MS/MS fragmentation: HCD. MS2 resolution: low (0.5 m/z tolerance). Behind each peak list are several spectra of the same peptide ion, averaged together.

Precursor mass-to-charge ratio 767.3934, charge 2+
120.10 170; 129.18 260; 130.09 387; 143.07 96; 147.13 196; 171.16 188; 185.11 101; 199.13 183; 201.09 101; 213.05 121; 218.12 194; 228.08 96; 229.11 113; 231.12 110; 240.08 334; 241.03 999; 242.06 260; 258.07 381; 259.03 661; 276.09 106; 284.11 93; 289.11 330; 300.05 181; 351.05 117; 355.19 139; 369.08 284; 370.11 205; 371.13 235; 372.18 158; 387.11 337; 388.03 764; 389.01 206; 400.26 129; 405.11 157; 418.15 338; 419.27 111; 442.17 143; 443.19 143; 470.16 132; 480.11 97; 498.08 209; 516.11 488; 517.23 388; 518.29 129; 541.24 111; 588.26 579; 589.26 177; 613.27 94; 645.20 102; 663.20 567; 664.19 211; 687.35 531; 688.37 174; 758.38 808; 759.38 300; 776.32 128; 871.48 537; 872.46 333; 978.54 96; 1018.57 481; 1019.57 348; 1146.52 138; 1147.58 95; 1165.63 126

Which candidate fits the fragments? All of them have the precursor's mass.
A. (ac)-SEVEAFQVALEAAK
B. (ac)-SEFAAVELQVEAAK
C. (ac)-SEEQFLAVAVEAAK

(C)
b and y ions matched: 8 for A, 10 for B and 17 for C.

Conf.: 0.99
Identified fragments:
147.13: y1 +K
218.12: y2 +A
289.11: y3 +A
418.15: y4 +E
588.26: y6 +AV
687.35: y7 +V
871.48: y9 +LA
1018.57: y10 +F
1146.52: y11 +Q
130.09: b1 +(ac)-S
259.03: b2 +E
388.03: b3 +E
516.11: b4 +Q
663.20: b5 +F
776.32: b6 +L
201.09: y2-NH3
241.03: b2-H2O
498.08: b4-H2O
645.20: b5-H2O
231.12: a2
120.10: imm F
389.01: b3 isotope
419.27: y4 isotope
589.26: y6 isotope
664.19: b5 isotope
688.37: y7 isotope
872.46: y9 isotope
1019.57: y10 isotope
1147.58: y11 isotope